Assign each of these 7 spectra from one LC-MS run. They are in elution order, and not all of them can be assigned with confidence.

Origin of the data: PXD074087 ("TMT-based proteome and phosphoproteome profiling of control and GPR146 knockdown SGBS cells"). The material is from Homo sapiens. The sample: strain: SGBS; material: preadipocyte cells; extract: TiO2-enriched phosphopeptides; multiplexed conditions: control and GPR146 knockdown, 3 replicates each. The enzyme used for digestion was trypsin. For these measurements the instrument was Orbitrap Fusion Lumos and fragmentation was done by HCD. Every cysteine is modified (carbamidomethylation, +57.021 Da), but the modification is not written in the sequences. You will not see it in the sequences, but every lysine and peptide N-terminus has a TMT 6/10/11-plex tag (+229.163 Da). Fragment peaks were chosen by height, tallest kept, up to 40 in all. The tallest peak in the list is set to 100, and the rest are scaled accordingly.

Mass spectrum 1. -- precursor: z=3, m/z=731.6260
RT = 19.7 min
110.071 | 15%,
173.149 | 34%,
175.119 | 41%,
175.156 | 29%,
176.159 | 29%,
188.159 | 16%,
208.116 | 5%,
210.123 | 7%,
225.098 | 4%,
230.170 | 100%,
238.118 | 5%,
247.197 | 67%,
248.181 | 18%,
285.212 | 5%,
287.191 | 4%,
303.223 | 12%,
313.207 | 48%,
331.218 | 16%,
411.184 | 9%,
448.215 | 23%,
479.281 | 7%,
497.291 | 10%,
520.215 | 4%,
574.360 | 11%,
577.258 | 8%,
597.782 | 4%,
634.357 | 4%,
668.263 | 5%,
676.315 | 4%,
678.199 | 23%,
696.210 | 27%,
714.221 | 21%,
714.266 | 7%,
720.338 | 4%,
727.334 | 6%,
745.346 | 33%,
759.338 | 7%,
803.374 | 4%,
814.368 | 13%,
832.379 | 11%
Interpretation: T[Phospho]PSPES[Phospho]HRS[Phospho]PAEGSER
Confidence in the match: less likely
Runners-up: TPS[Phospho]PES[Phospho]HRS[Phospho]PAEGSER, less likely; T[Phospho]PS[Phospho]PESHRS[Phospho]PAEGSER, less likely; T[Phospho]PS[Phospho]PES[Phospho]HRSPAEGSER, less likely
Localization is not certain.
Protein: Microtubule-associated protein 1S (MAP1S, Q66K74); Precursor neutral mass: 2191.856 Da
Identified fragments for the first candidate:
110.071 | 15% immonium H,
173.149 | 34% unknown,
175.119 | 41% y1,
175.156 | 29% unknown,
176.159 | 29% unknown,
188.159 | 16% unknown,
208.116 | 5% unknown,
210.123 | 7% unknown,
225.098 | 4% unknown,
230.170 | 100% intact tag,
238.118 | 5% unknown,
247.197 | 67% unknown,
248.181 | 18% unknown,
285.212 | 5% unknown,
287.191 | 4% unknown,
303.223 | 12% unknown,
313.207 | 48% unknown,
331.218 | 16% unknown,
411.184 | 9% b1,
448.215 | 23% y4,
479.281 | 7% unknown,
497.291 | 10% b3-H3PO4,
520.215 | 4% unknown,
574.360 | 11% unknown,
577.258 | 8% y5,
597.782 | 4% unknown,
634.357 | 4% unknown,
668.263 | 5% unknown,
676.315 | 4% unknown,
678.199 | 23% unknown,
696.210 | 27% unknown,
714.221 | 21% unknown,
714.266 | 7% unknown,
720.338 | 4% unknown,
727.334 | 6% y7-H2O,
745.346 | 33% y7,
759.338 | 7% unknown,
803.374 | 4% unknown,
814.368 | 13% y8-H3PO4,
832.379 | 11% unknown

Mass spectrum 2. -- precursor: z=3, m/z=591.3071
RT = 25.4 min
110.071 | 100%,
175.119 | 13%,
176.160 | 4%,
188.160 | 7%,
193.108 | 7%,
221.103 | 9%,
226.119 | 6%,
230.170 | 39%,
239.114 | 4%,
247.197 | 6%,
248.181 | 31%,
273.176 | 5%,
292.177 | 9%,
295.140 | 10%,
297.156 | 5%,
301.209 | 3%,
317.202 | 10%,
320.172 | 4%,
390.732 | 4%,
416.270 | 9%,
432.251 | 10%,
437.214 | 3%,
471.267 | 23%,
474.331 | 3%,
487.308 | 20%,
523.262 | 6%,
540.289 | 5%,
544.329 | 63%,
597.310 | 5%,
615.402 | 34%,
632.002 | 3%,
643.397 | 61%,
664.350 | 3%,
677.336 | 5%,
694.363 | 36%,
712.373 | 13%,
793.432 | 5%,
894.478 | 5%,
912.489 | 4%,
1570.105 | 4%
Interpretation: SVAGVHTVPGS[Phospho]PQAR
Confidence in the match: highly likely
Runners-up: SVAGVHT[Phospho]VPGSPQAR, less likely
Localization is not certain.
Calculated monoisotopic mass: 1770.8981 Da; Precursor mass error: +0.8 ppm; Bonds covered: 8 of 14; Protein: Tensin-1 (TNS1, Q9HBL0); Precursor neutral mass: 1770.899 Da; Specificity: one end was not made by the enzyme
Identified fragments for the first candidate:
110.071 | 100% immonium H,
175.119 | 13% y1,
176.160 | 4% unknown,
188.160 | 7% unknown,
193.108 | 7% unknown,
221.103 | 9% int(HT-H2O),
226.119 | 6% int(PQ),
230.170 | 39% intact tag,
239.114 | 4% int(HT),
247.197 | 6% unknown,
248.181 | 31% unknown,
273.176 | 5% unknown,
292.177 | 9% unknown,
295.140 | 10% unknown,
297.156 | 5% int(PQA),
301.209 | 3% unknown,
317.202 | 10% b1,
320.172 | 4% unknown,
390.732 | 4% b6++,
416.270 | 9% b2,
432.251 | 10% b7-H2O++,
437.214 | 3% unknown,
471.267 | 23% y4,
474.331 | 3% unknown,
487.308 | 20% b3,
523.262 | 6% unknown,
540.289 | 5% y5-H3PO4,
544.329 | 63% b4,
597.310 | 5% y6-H3PO4,
615.402 | 34% a5,
632.002 | 3% unknown,
643.397 | 61% b5,
664.350 | 3% unknown,
677.336 | 5% unknown,
694.363 | 36% y7-H3PO4,
712.373 | 13% unknown,
793.432 | 5% y8-H3PO4,
894.478 | 5% y9-H3PO4,
912.489 | 4% unknown,
1570.105 | 4% unknown

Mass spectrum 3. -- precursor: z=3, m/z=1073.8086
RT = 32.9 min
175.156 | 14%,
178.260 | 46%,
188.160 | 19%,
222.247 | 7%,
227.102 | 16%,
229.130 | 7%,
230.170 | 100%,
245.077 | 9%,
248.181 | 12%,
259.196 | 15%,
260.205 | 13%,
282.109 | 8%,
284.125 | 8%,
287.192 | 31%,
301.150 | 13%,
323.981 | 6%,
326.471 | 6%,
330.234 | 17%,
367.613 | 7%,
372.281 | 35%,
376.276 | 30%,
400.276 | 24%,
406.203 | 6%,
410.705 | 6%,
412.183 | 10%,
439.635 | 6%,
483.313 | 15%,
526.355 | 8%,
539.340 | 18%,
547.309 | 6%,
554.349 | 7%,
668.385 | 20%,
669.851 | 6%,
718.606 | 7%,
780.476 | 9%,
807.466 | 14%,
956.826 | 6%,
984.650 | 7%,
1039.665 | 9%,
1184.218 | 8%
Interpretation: GLM[Oxidation]AGGRPEGQY[Phospho]SEDEDTDTDEYK at M+2
Confidence in the match: less likely
Runners-up: GLM[Oxidation]AGGRPEGQYSEDEDTDT[Phospho]DEYK at M+2, less likely; GLM[Oxidation]AGGRPEGQYSEDEDT[Phospho]DTDEYK at M+2, less likely; GLM[Oxidation]AGGRPEGQYS[Phospho]EDEDTDTDEYK at M+2, less likely
Localization is not certain.
Precursor neutral mass: 3218.404 Da (M+2 peak)
Identified fragments for the first candidate:
175.156 | 14% unknown,
178.260 | 46% unknown,
188.160 | 19% unknown,
222.247 | 7% unknown,
227.102 | 16% unknown,
229.130 | 7% unknown,
230.170 | 100% intact tag,
245.077 | 9% unknown,
248.181 | 12% unknown,
259.196 | 15% a1,
260.205 | 13% unknown,
282.109 | 8% unknown,
284.125 | 8% int(PEG),
287.192 | 31% b1,
301.150 | 13% unknown,
323.981 | 6% unknown,
326.471 | 6% unknown,
330.234 | 17% unknown,
367.613 | 7% unknown,
372.281 | 35% a2,
376.276 | 30% y1,
400.276 | 24% b2,
406.203 | 6% unknown,
410.705 | 6% unknown,
412.183 | 10% int(PEGQ),
439.635 | 6% unknown,
483.313 | 15% b3-CH4SO,
526.355 | 8% unknown,
539.340 | 18% y2,
547.309 | 6% b3,
554.349 | 7% b4-CH4SO,
668.385 | 20% y3,
669.851 | 6% unknown,
718.606 | 7% unknown,
780.476 | 9% unknown,
807.466 | 14% unknown,
956.826 | 6% unknown,
984.650 | 7% unknown,
1039.665 | 9% unknown,
1184.218 | 8% unknown

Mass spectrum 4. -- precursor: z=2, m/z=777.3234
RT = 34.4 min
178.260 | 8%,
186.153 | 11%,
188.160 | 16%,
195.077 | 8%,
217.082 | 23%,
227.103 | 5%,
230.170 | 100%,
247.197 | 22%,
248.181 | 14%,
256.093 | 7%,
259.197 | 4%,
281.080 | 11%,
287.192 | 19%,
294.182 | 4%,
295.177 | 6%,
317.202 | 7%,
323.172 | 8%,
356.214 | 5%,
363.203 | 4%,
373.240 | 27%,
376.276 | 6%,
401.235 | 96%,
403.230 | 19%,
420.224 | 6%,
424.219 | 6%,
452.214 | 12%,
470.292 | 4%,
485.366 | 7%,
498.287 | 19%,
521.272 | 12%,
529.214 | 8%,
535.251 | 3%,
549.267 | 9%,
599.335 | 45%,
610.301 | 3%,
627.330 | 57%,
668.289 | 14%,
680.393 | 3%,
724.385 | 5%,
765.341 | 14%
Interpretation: GNPEPPVS[Phospho]GEM[Oxidation]D
Confidence in the match: almost certain
Runners-up: none in contention
Calculated monoisotopic mass: 1552.6319 Da; Precursor mass error: +0.2 ppm; Bonds covered: 6 of 11; Protein: Fibrillin-1 (FBN1, P35555); Precursor neutral mass: 1552.632 Da; Specificity: one end was not made by the enzyme
Identified fragments:
178.260 | 8% unknown,
186.153 | 11% unknown,
188.160 | 16% unknown,
195.077 | 8% unknown,
217.082 | 23% y2-CH4SO,
227.103 | 5% unknown,
230.170 | 100% intact tag,
247.197 | 22% unknown,
248.181 | 14% unknown,
256.093 | 7% unknown,
259.197 | 4% a1,
281.080 | 11% y2,
287.192 | 19% b1,
294.182 | 4% int(PPV),
295.177 | 6% unknown,
317.202 | 7% unknown,
323.172 | 8% unknown,
356.214 | 5% unknown,
363.203 | 4% unknown,
373.240 | 27% a2,
376.276 | 6% unknown,
401.235 | 96% b2,
403.230 | 19% unknown,
420.224 | 6% unknown,
424.219 | 6% unknown,
452.214 | 12% unknown,
470.292 | 4% a3,
485.366 | 7% unknown,
498.287 | 19% b3,
521.272 | 12% unknown,
529.214 | 8% unknown,
535.251 | 3% unknown,
549.267 | 9% unknown,
599.335 | 45% a4,
610.301 | 3% b4-NH3,
627.330 | 57% b4,
668.289 | 14% unknown,
680.393 | 3% unknown,
724.385 | 5% b5,
765.341 | 14% unknown

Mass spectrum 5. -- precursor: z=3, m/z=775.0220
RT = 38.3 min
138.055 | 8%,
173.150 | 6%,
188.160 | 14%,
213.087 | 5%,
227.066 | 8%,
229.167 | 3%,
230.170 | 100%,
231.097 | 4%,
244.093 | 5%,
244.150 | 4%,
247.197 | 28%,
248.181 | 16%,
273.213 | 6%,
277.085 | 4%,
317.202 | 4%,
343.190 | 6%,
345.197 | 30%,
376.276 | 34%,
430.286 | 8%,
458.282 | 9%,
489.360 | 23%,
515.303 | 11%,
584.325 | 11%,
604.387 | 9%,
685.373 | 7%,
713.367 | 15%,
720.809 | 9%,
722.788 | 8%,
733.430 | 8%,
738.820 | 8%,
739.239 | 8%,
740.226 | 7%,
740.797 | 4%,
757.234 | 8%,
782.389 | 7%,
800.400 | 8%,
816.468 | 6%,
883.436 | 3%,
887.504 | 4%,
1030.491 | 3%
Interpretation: DIGS[Phospho]ESTEDQAM[Oxidation]EDIK at M+1
Confidence in the match: more likely than not
Runners-up: DIGSES[Phospho]TEDQAM[Oxidation]EDIK at M+1, less likely
Localization is not certain.
Protein: Alpha-S1-casein (CSN1S1, P02662); Precursor neutral mass: 2322.044 Da (M+1 peak)
Identified fragments for the first candidate:
138.055 | 8% unknown,
173.150 | 6% unknown,
188.160 | 14% unknown,
213.087 | 5% unknown,
227.066 | 8% unknown,
229.167 | 3% unknown,
230.170 | 100% intact tag,
231.097 | 4% unknown,
244.093 | 5% unknown,
244.150 | 4% unknown,
247.197 | 28% unknown,
248.181 | 16% unknown,
273.213 | 6% unknown,
277.085 | 4% unknown,
317.202 | 4% a1,
343.190 | 6% unknown,
345.197 | 30% b1,
376.276 | 34% y1,
430.286 | 8% a2,
458.282 | 9% b2,
489.360 | 23% y2,
515.303 | 11% b3,
584.325 | 11% b4-H3PO4,
604.387 | 9% y3,
685.373 | 7% unknown,
713.367 | 15% b5-H3PO4,
720.809 | 9% unknown,
722.788 | 8% unknown,
733.430 | 8% y4,
738.820 | 8% unknown,
739.239 | 8% unknown,
740.226 | 7% unknown,
740.797 | 4% unknown,
757.234 | 8% unknown,
782.389 | 7% unknown,
800.400 | 8% b6-H3PO4,
816.468 | 6% y5-CH4SO,
883.436 | 3% unknown,
887.504 | 4% y6-CH4SO,
1030.491 | 3% b8-H3PO4

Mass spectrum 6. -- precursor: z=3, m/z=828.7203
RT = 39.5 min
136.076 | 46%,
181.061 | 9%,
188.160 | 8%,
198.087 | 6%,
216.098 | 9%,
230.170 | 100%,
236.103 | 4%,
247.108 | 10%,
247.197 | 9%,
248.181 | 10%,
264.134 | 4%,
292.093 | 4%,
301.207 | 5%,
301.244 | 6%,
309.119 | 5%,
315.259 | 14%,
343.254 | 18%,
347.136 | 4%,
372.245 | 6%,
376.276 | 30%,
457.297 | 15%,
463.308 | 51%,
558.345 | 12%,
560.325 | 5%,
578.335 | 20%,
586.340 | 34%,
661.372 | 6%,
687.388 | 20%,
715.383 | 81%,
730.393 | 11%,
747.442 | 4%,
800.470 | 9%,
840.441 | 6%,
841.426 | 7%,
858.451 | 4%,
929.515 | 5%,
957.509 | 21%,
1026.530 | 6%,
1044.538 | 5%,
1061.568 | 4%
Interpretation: INEELESQYQQS[Phospho]M[Oxidation]DSK at M+1
Confidence in the match: more likely than not
Runners-up: INEELESQY[Phospho]QQSM[Oxidation]DSK at M+1, less likely
Localization is not certain.
Protein: Small acidic protein (SMAP, O00193); Precursor neutral mass: 2483.139 Da (M+1 peak)
Identified fragments for the first candidate:
136.076 | 46% immonium Y,
181.061 | 9% unknown,
188.160 | 8% unknown,
198.087 | 6% int(SQ-H2O),
216.098 | 9% int(SQ),
230.170 | 100% intact tag,
236.103 | 4% unknown,
247.108 | 10% unknown,
247.197 | 9% unknown,
248.181 | 10% unknown,
264.134 | 4% unknown,
292.093 | 4% unknown,
301.207 | 5% unknown,
301.244 | 6% unknown,
309.119 | 5% unknown,
315.259 | 14% a1,
343.254 | 18% b1,
347.136 | 4% unknown,
372.245 | 6% unknown,
376.276 | 30% y1,
457.297 | 15% b2,
463.308 | 51% y2,
558.345 | 12% a3,
560.325 | 5% y3-H2O,
578.335 | 20% y3,
586.340 | 34% b3,
661.372 | 6% y4-CH4SO,
687.388 | 20% a4,
715.383 | 81% b4,
730.393 | 11% unknown,
747.442 | 4% unknown,
800.470 | 9% unknown,
840.441 | 6% unknown,
841.426 | 7% unknown,
858.451 | 4% unknown,
929.515 | 5% a6,
957.509 | 21% b6,
1026.530 | 6% b7-H2O,
1044.538 | 5% b7,
1061.568 | 4% unknown

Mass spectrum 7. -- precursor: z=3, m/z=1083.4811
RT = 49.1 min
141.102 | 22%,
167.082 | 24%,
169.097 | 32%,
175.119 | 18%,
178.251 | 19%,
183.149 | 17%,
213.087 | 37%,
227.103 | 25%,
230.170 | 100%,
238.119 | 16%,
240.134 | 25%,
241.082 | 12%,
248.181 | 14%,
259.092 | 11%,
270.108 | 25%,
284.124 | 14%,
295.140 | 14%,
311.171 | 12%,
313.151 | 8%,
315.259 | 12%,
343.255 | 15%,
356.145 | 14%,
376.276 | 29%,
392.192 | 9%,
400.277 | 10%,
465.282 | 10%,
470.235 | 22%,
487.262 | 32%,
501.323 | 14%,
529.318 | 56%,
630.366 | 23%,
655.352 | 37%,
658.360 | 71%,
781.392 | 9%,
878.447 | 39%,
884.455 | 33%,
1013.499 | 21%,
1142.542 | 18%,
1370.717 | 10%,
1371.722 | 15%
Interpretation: LGEEPEEEAQGPDAPAAAS[Phospho]LPGS[Phospho]PAPSQR at M+1
Confidence in the match: more likely than not
Runners-up: LGEEPEEEAQ[Deamidated]GPDAPAAAS[Phospho]LPGS[Phospho]PAPSQR, less likely
The extra dalton could be deamidation or an isotope peak.
Protein: Formin-2 (FMN2, Q9NZ56); Precursor neutral mass: 3247.421 Da (M+1 peak)
Identified fragments for the first candidate:
141.102 | 22% int(AP-CO),
167.082 | 24% unknown,
169.097 | 32% int(AP),
175.119 | 18% y1,
178.251 | 19% unknown,
183.149 | 17% unknown,
213.087 | 37% int(PD),
227.103 | 25% int(EP),
230.170 | 100% intact tag,
238.119 | 16% unknown,
240.134 | 25% int(APA),
241.082 | 12% int(EE-H2O),
248.181 | 14% unknown,
259.092 | 11% int(EE),
270.108 | 25% int(GPD),
284.124 | 14% int(PDA),
295.140 | 14% int(PSQ-H2O),
311.171 | 12% int(APAA),
313.151 | 8% int(PSQ),
315.259 | 12% a1,
343.255 | 15% b1,
356.145 | 14% int(EEP),
376.276 | 29% unknown,
392.192 | 9% unknown,
400.277 | 10% b2,
465.282 | 10% unknown,
470.235 | 22% y4-NH3,
487.262 | 32% y4,
501.323 | 14% a3,
529.318 | 56% b3,
630.366 | 23% a4,
655.352 | 37% y6,
658.360 | 71% b4,
781.392 | 9% y8-H3PO4,
878.447 | 39% y9-H3PO4,
884.455 | 33% b6,
1013.499 | 21% b7,
1142.542 | 18% b8,
1370.717 | 10% unknown,
1371.722 | 15% unknown